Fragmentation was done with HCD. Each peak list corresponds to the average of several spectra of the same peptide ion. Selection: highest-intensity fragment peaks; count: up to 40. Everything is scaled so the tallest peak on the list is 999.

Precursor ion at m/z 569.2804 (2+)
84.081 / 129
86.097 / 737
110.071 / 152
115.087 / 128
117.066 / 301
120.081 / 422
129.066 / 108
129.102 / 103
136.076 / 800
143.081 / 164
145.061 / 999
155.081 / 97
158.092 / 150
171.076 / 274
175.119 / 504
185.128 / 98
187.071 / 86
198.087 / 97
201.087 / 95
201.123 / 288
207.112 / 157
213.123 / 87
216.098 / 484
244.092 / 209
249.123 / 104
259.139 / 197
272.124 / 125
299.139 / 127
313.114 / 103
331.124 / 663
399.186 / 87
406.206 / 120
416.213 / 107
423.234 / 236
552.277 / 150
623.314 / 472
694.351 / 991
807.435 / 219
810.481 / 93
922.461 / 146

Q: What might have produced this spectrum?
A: SGADIAAEFTR
Confidence in the match: 99%

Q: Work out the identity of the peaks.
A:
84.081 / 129 unassigned
86.097 / 737 L/I immonium
110.071 / 152 unassigned
115.087 / 128 int AA-CO
117.066 / 301 a(2)
120.081 / 422 F immonium
129.066 / 108 int GA
129.102 / 103 unassigned
136.076 / 800 unassigned
143.081 / 164 int AA
145.061 / 999 b(2)
155.081 / 97 unassigned
158.092 / 150 y(1)-NH3
171.076 / 274 unassigned
175.119 / 504 y(1)
185.128 / 98 int IA
187.071 / 86 int AD
198.087 / 97 b(3)-H2O
201.087 / 95 int AE
201.123 / 288 unassigned
207.112 / 157 unassigned
213.123 / 87 unassigned
216.098 / 484 b(3)
244.092 / 209 int GAD
249.123 / 104 int FT
259.139 / 197 y(2)-NH3
272.124 / 125 int AAE
299.139 / 127 unassigned
313.114 / 103 b(4)-H2O
331.124 / 663 b(4)
399.186 / 87 unassigned
406.206 / 120 y(3)-NH3
416.213 / 107 unassigned
423.234 / 236 y(3)
552.277 / 150 y(4)
623.314 / 472 y(5)
694.351 / 991 y(6)
807.435 / 219 y(7)
810.481 / 93 unassigned
922.461 / 146 y(8)